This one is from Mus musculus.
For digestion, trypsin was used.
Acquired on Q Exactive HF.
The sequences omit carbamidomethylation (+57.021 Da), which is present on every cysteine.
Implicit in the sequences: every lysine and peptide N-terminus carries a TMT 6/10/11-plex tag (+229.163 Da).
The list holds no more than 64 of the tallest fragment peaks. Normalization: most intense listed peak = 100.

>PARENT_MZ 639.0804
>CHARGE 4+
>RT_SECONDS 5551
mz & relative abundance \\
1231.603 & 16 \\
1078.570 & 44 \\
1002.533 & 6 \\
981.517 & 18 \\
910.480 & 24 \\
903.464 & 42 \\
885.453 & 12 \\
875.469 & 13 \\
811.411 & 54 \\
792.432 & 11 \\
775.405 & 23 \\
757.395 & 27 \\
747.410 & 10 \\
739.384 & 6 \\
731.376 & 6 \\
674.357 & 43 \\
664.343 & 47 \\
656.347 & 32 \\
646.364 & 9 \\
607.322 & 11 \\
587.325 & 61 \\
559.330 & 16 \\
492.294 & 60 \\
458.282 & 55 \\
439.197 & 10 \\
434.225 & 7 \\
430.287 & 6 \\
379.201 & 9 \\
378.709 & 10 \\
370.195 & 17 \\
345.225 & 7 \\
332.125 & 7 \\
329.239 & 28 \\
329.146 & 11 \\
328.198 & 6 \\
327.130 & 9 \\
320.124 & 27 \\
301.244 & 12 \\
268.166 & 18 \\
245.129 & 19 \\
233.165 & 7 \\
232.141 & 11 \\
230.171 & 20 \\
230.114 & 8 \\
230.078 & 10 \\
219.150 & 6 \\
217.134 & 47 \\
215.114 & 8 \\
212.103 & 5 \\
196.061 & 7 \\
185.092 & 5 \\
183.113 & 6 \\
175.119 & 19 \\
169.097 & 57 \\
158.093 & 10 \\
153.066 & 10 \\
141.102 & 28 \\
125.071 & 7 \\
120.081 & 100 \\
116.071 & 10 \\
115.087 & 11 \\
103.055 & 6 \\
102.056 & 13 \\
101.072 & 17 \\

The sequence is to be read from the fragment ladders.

Precursor: m/z 639.0804; charge: 4+; neutral mass: 2552.292 Da.

y series from the C-terminal end, starting value H2O + H+ (19.018):
y1 175.119: +156.101 = R
y2 232.141: +57.022 = G
y3 345.225: +113.084 = L/I
y4 492.294: +147.069 = F
y5 607.322: +115.028 = D
y6 664.343: +57.021 = G
y7 811.411: +147.068 = F
y8 910.480: +99.069 = V
y9 981.517: +71.037 = A
y10 1078.570: +97.053 = P
Last y -> MH+ (whole peptide): 1474.73 = an unresolved gap

Beginning at a proton (1.007), read the b ions from the N-terminus:
b1 329.239: +328.232 = V with the terminal +229.16
b2 458.282: +129.043 = E
b3 587.325: +129.043 = E
b4 674.357: +87.032 = S
b5 775.405: +101.048 = T
b6 903.464: +128.059 = Q
b7 1002.533: +99.069 = V
b ion 1231.603: +229.070 = a gap that may be D + N (this step gives no order)

Between the cleavages of b 1231.603 and y 1078.570, by the precursor mass: 244.13 = a gap that may be F + P, or L/I + M (this step gives no order)

Reading, N- to C-terminus: VEESTQV{229.070}{244.13}PAVFGDFLGR (unresolved stretches are given as masses). Mass does not tell L from I, so L stands for either.

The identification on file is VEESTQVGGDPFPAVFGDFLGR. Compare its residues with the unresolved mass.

GGD weighs 229.070, for the gap of 229.070.
PF weighs 244.121, for the gap of 244.13.
Total: 2552.275 Da calculated, 2552.292 Da from the precursor.

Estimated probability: 99%
Peaks accounted for:
Imm-Q 101.072
Imm-E 102.056
Imm-F 120.081
PA-CO internal 141.102
y1-NH3 158.093
PA internal 169.097
y1 175.119
TQ-H2O internal 212.103
y2-NH3 215.114
PF-CO internal 217.134
GGD internal 230.078
TQ internal 230.114
cleaved tag 230.171
y2 232.141
PF internal 245.129
PAV internal 268.166
a1 301.244
FGD internal 320.124
GGDP internal 327.130
y3-NH3 328.198
VGGD internal 329.146
b1 329.239
y3 345.225
a2 430.287
b2 458.282
y4 492.294
a3 559.330
b3 587.325
y5 607.322
a4 646.364
b4-H2O 656.347
y6 664.343
b4 674.357
a5 747.410
b5-H2O 757.395
b5 775.405
y7 811.411
a6 875.469
b6-H2O 885.453
b6 903.464
y8 910.480
y9 981.517
b7 1002.533
y10 1078.570
b10 1231.603